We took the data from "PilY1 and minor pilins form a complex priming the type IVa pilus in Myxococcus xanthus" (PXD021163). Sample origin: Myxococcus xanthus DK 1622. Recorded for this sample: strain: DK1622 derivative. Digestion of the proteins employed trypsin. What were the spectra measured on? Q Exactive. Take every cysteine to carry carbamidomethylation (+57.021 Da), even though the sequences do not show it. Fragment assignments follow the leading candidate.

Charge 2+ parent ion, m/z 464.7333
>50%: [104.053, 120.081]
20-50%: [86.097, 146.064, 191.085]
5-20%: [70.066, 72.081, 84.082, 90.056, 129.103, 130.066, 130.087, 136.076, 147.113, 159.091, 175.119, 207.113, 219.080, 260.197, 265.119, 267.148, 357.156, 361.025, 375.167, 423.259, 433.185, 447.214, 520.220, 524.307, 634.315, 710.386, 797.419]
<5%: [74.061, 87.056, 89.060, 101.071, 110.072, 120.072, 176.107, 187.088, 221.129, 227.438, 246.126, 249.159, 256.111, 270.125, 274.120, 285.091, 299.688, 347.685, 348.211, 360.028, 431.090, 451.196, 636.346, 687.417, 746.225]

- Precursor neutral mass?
  Neutral mass: 927.452 Da; formula: (m/z − 1.00728) × 2.

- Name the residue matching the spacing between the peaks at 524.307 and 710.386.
  Gap: 186.079 | Match: tryptophan (W) | Residue mass: 186.079

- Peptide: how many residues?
  It has 7 residues.

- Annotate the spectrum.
  147.113 [y1 +K]; 260.197 [y2 +I]; 423.259 [y3 +Y]; 524.307 [y4 +T]; 710.386 [y5 +W]; 797.419 [y6 +S]; 219.080 [b2 +MS]; 129.103 [y1-H2O]; 130.087 [y1-NH3]; 191.085 [a2]; 246.126 [int(SW-CO)]; 265.119 [int(TY)]; 274.120 [int(SW)]; 357.156 [int(SWT-H2O)]; 375.167 [int(SWT)]; 433.185 [int(WTY-H2O)]; 451.196 [int(WTY)]; 74.061 [imm(T)]; 84.082 [imm(K-NH3)]; 86.097 [imm(L/I)]; 104.053 [imm(M)]; 136.076 [imm(Y)]; 159.091 [imm(W)]

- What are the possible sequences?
  MSWTYIK
Certainty: 99%

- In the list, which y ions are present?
  y1, y2, y3, y4, y5 and y6.

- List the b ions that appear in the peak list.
  b2.

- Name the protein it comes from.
  Cyclase/dehydrase (MXAN_4454, Q1D3Z8), residues 73 to 79.